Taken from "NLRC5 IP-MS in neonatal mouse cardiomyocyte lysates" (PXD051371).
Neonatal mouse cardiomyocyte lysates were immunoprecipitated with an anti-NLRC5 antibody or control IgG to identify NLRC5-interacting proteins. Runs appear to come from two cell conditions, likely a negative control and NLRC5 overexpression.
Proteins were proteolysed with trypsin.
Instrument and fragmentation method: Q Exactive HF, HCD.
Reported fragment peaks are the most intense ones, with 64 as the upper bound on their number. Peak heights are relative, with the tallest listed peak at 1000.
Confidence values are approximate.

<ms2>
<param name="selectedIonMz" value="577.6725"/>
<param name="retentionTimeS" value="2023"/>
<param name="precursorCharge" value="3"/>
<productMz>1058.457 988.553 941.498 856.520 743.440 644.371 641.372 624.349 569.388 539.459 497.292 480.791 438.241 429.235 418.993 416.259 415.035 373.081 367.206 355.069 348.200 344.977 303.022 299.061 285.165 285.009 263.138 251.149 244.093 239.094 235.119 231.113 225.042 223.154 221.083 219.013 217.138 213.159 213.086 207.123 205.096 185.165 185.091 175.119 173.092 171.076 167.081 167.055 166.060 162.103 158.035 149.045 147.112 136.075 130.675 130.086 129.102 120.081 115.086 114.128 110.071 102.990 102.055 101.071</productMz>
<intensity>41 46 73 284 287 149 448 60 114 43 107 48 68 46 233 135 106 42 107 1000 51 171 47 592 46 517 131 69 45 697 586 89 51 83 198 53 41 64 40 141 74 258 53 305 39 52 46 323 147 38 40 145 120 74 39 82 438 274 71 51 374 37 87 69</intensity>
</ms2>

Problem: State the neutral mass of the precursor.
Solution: Computed: 1729.996 Da. Method: (m/z − 1.00728) × 3.

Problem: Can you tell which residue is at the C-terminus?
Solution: It is arginine (R).

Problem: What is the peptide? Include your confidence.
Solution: RAGKLDPHLVLDQLR (high, 99%)

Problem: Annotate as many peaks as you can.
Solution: immonium Q at 101.071, immonium H at 110.071, y1 at 175.119, b3 at 285.165, internal PHL at 348.200, y3 at 416.259, b8-H2O^2+ at 429.235, b8^2+ at 438.241, y8^2+ at 497.292, b6-NH3 at 624.349, b6 at 641.372, y5 at 644.371, y6 at 743.440, y7 at 856.520, b9 at 988.553